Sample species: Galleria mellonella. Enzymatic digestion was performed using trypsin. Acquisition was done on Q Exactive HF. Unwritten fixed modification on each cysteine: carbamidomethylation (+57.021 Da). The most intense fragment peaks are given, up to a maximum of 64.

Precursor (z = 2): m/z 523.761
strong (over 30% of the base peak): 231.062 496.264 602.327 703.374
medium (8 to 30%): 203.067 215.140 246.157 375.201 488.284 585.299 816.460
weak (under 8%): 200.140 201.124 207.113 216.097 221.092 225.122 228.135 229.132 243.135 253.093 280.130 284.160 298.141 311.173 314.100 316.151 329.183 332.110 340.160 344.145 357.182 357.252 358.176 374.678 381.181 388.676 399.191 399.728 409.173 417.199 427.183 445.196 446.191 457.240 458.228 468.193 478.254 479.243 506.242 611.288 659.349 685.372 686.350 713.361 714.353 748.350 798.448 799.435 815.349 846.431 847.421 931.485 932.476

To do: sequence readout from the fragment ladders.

With m/z 523.761 and charge 2+, the precursor has a neutral mass of 1045.507 Da.

Take water plus a proton (19.018) as the start and read the y series from the C-terminus:
y2 246.157: +227.139 = a gap that fits A + R, or L/I + N, or Q + V (order open)
y3 375.201: +129.044 = E
y4 488.284: +113.083 = L/I
y5 602.327: +114.043 = N
y6 703.374: +101.047 = T
y7 816.460: +113.086 = L/I
y8 931.485: +115.025 = D
Whole peptide (MH+) minus the last y ion: 115.03 = maybe D

b series, read from the N-terminus, beginning at a proton (1.007):
b2 231.062: +230.055 = maybe D + D
b3 344.145: +113.083 = L/I
b4 445.196: +101.051 = T

Combined: [gap 115.03]DLTNLE[gap 227.139]. These steps give only the mass of each gap. Leu and Ile weigh the same, so both are written L.

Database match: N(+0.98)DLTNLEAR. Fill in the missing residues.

115.03 = N(+0.98) (calculated 115.027)
227.139 = AR (calculated 227.138)
Total: 1045.504 Da calculated, 1045.507 Da from the precursor.

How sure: secure, 99%
Assigned peaks: [(246.157, "y2"), (375.201, "y3"), (488.284, "y4"), (602.327, "y5"), (703.374, "y6"), (816.460, "y7"), (931.485, "y8"), (231.062, "b2"), (344.145, "b3"), (445.196, "b4"), (229.132, "y2-NH3"), (358.176, "y3-NH3"), (585.299, "y5-NH3"), (686.350, "y6-NH3"), (798.448, "y7-H2O"), (799.435, "y7-NH3"), (399.728, "y7-H2O++"), (457.240, "y8-H2O++"), (427.183, "b4-H2O"), (203.067, "a2"), (316.151, "a3"), (417.199, "a4"), (200.140, "int NL-CO"), (215.140, "int LT"), (216.097, "int TN"), (225.122, "int LE-H2O"), (228.135, "int NL"), (243.135, "int LE"), (311.173, "int LTN-H2O"), (329.183, "int LTN"), (458.228, "int TNLE")]